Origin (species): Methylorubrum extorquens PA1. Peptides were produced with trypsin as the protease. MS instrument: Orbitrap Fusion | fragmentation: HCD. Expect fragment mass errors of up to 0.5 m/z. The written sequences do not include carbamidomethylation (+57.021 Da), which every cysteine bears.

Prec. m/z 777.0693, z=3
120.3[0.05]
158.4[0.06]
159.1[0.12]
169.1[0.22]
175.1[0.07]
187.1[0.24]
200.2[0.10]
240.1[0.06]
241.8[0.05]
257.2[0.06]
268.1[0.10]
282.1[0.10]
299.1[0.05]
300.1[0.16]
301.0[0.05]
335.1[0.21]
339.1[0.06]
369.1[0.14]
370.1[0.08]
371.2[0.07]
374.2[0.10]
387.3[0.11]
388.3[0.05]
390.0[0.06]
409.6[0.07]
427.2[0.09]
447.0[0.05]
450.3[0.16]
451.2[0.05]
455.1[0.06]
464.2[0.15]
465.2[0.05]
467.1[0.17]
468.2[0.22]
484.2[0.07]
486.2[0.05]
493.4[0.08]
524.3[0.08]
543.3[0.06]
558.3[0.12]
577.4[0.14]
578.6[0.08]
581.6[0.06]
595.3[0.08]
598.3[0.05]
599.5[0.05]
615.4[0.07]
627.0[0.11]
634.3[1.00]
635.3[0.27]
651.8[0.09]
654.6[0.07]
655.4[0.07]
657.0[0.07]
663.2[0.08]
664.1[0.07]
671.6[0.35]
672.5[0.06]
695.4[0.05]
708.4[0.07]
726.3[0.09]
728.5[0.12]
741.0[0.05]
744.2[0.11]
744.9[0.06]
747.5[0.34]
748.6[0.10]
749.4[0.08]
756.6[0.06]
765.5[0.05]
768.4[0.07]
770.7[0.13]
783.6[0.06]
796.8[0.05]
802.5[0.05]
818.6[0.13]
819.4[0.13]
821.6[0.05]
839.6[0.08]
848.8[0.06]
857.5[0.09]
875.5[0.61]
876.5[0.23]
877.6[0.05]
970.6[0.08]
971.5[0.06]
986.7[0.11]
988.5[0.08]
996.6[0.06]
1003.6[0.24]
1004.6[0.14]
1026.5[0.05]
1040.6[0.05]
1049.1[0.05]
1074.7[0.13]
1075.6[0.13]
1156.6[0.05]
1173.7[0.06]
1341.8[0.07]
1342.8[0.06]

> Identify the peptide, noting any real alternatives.
SVLSVEEMLPAVAQGALGIECR (99%)

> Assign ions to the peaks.
634.3 (y5), 875.5 (y8 or b8), 671.6 (y13(2+)), 747.5 (y6), 635.3 (y5 M+1), 1003.6 (y9), 187.1 (b2), 468.2 (b5-H2O), 169.1 (b2-H2O), 335.1 (y2), 300.1 (b3), 464.2 (y3), 1004.6 (y9 M+1), 577.4 (y4), 818.6 (y7), 1074.7 (y10), 387.3 (b4), 748.6 (y6 M+1), 857.5 (b8-H2O or y8-H2O), 726.3 (b7-H2O), 839.6 (b17-H2O(2+)), 988.5 (b9), 970.6 (b9-H2O), 175.1 (y1), 615.4 (b6), 1341.8 (y13), 756.6 (b15(2+)), 1173.7 (y11), 971.5 (b9-H2O M+1), 1342.8 (y13 M+1), 465.2 (y3 M+1), 1156.6 (b11), 486.2 (b5)

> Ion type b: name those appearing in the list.
b2, b3, b4, b5, b6, b9, b11 and b15.